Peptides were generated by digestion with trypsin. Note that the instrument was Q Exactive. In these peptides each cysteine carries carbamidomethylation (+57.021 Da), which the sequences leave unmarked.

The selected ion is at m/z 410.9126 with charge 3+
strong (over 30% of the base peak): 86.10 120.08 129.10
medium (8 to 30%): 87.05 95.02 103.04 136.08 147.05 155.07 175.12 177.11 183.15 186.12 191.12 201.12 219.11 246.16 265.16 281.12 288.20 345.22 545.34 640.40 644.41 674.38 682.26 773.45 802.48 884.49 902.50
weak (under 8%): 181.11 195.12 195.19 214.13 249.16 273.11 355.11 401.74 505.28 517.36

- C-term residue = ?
  Arginine (R)

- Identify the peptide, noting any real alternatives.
  #1 FAPIKESIVAR | 99%

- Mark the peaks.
  120.08 → immonium F
86.10 → immonium L/I
175.12 → y1
191.12 → a2
674.38 → y6
545.34 → y5
802.48 → y7
345.22 → y3
201.12 → int SI
219.11 → b2
246.16 → y2
401.74 → y7^2